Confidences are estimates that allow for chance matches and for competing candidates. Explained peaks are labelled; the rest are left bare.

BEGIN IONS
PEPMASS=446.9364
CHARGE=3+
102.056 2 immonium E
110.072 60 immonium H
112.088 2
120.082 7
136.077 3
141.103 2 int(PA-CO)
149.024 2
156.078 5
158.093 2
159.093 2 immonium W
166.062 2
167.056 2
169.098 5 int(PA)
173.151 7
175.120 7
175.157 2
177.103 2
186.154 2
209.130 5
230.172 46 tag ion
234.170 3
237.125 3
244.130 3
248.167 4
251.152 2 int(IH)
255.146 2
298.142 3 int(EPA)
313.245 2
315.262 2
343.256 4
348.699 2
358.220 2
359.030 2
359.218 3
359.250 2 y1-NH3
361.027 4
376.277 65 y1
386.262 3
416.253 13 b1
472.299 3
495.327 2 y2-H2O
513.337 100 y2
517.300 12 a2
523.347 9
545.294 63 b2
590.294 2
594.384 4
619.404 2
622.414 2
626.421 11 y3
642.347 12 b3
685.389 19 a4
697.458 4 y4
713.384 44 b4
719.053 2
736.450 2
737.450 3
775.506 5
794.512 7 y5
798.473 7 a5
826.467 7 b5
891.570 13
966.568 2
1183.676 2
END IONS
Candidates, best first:
#1 [+229.1629]-WEPAIHK[+229.1629] (almost certain)
Error: +0.9 ppm | Intensity explained: 79% | Precursor neutral mass: 1337.787 Da | Order taken from the database: none

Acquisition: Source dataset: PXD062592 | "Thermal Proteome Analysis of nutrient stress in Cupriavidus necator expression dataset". The sample analysed here came from Cupriavidus necator H16. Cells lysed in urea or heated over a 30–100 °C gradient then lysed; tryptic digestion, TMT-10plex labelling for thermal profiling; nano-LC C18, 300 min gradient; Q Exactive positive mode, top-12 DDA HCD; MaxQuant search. The sample: strain: H16; material: cells. Digestion was done with trypsin. Spectrometer: Q Exactive. Note that fragments of known charge are reported as if singly charged.